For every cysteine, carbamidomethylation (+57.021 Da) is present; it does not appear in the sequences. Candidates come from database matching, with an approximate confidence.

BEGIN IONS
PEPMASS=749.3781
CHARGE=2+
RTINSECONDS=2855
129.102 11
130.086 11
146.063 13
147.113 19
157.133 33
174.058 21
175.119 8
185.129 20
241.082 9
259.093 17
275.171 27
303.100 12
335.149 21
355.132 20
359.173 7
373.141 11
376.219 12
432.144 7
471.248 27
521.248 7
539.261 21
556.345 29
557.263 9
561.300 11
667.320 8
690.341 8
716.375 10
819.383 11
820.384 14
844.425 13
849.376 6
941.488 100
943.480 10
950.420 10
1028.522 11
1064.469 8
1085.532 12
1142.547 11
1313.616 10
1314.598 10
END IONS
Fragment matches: y1+ at 147.113, y3+ at 275.171, y6+ at 556.345, y7+ at 716.375, y9+ at 844.425, y10+ at 941.488, y10++ at 471.248, y11+ at 1028.522, y12+ at 1085.532, y13+ at 1142.547, y16+ at 1313.616, b2+ at 185.129, b8+ at 557.263, y1-H2O+ at 129.102, y1-NH3+ at 130.086, b8-H2O+ at 539.261, a2+ at 157.133
Top hit: ALGGGGGSPGACPALGAK (very strong)
PTMs: only the fixed ones
Chemical formula: C62H104N20O21S
Calculated mass: 1496.7406 Da
Precursor error: +0.7 ppm
Explained intensity: 59%
From protein: Reticulon-3 (Rtn3, Q9ES97)
Species: Mus musculus
Specificity: one end was not made by the enzyme

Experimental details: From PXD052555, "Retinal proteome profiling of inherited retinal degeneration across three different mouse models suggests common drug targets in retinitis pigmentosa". The sample analysed here came from Mus musculus. Sample details: material: retina; genotype: wild type; health: healthy; time: postnatal day 38; setting: dark rearing to postnatal day 28, then cyclic light rearing for 9 days; sex: male. Enzymatic digestion was performed using trypsin. Mass spectrometer: Q Exactive. Fragmentation method: HCD.